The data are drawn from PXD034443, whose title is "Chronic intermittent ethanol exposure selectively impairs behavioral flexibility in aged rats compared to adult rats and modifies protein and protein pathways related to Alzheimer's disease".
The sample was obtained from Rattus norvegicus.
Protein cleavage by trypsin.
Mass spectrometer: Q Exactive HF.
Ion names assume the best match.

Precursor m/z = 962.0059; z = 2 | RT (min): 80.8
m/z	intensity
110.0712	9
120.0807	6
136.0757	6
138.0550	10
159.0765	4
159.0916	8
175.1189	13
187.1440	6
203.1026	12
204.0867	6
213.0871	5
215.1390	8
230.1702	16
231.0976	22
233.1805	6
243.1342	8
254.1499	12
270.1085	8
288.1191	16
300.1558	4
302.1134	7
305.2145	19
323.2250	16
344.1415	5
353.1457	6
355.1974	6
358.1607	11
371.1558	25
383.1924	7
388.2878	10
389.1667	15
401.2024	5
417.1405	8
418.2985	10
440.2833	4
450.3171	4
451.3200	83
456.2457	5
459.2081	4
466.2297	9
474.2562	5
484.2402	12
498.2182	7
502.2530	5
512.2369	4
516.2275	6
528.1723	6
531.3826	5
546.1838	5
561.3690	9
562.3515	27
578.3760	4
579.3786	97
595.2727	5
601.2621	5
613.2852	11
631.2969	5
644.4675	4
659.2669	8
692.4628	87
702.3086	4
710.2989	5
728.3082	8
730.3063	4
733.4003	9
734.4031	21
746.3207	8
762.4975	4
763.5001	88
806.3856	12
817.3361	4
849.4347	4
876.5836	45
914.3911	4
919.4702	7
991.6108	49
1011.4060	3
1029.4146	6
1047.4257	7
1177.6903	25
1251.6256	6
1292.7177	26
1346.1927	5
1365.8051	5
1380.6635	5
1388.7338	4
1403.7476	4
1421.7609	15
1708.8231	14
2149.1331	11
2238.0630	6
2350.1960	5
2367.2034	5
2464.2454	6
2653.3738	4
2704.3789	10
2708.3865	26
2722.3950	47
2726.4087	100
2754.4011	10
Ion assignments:
159.0765 → internal GT
159.0916 → imm(W)
187.1440 → internal TL-CO
203.1026 → a2
213.0871 → b2-H2O
215.1390 → internal TL
231.0976 → b2
243.1342 → internal LE
270.1085 → b3-H2O
288.1191 → b3
300.1558 → internal DLA
302.1134 → internal DW
305.2145 → whole tag
358.1607 → internal LED
371.1558 → b4-H2O
389.1667 → b4
401.2024 → internal EGTL
417.1405 → internal DWD
451.3200 → y1
459.2081 → internal TLED
474.2562 → a5
484.2402 → b5-H2O
502.2530 → b5
546.1838 → internal EDWD
561.3690 → y2-H2O
562.3515 → y2-NH3
579.3786 → y2
613.2852 → b6-H2O
631.2969 → b6
692.4628 → y3
728.3082 → b7-H2O
746.3207 → b7
763.5001 → y4
876.5836 → y5
914.3911 → b8-H2O
991.6108 → y6
1029.4146 → b9-H2O
1047.4257 → b9
1177.6903 → y7
1292.7177 → y8
1403.7476 → y9-H2O
1421.7609 → y9
Sequences that fit: {"TEGTLEDWDLAIQK(tmtpro)": 0.99}
Calculated monoisotopic mass: 1921.9958 Da
Intensity explained: 59%
Bonds covered: 12 of 13
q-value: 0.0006
Species: Rattus norvegicus